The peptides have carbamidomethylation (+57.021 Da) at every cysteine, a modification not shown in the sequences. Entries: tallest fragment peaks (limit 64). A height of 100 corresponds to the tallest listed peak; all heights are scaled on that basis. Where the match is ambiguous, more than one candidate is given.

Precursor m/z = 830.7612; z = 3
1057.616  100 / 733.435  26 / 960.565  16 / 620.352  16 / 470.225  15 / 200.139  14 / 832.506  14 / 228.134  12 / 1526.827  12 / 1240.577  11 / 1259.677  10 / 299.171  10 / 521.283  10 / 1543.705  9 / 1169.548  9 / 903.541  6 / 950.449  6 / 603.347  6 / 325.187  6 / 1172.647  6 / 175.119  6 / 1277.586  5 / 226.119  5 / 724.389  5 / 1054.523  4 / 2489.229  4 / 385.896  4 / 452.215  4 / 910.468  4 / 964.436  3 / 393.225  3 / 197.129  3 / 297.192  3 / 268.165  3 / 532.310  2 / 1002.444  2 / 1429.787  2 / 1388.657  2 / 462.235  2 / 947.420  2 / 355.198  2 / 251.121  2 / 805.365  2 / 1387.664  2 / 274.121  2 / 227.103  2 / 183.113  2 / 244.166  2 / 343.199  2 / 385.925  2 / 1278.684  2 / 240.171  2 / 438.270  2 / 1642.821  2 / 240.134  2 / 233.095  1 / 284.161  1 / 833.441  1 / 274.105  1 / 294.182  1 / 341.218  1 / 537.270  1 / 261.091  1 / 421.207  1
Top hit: NIAYASDAGTPGISDPGAVLVQFAR
Confidence: 0.99
Mods: none; Calculated monoisotopic mass: 2489.2551 Da; Error: +2.7 ppm; Bond coverage: 16 of 24; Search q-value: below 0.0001; Residues whose order the peaks leave open: N1-I2, A5-T10, G12-I13, F23-A24
Interpreted peaks: 175.119 -> y1 | 200.139 -> a2 | 226.119 -> internal PGA | 228.134 -> b2 | 268.165 -> internal PGI | 274.105 -> internal ASD | 299.171 -> b3 | 325.187 -> internal PGAV | 341.218 -> internal LVQ | 355.198 -> internal PGIS | 393.225 -> y3 | 438.270 -> internal PGAVL | 462.235 -> b4 | 470.225 -> internal PGISD | 521.283 -> y4 | 620.352 -> y5 | 733.435 -> y6 | 832.506 -> y7 | 903.541 -> y8 | 947.420 -> b10-NH3 | 960.565 -> y9 | 964.436 -> b10 | 1057.616 -> y10 | 1172.647 -> y11 | 1259.677 -> y12 | 1429.787 -> y14 | 1526.827 -> y15

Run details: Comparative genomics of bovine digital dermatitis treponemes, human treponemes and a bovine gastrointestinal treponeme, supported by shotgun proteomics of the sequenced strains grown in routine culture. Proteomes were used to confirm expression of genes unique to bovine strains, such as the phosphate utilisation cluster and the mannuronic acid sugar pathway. Sample conditions: organism: Treponema phagedenis; material: cell pellet. Proteins were proteolysed with trypsin. MS instrument: Q Exactive.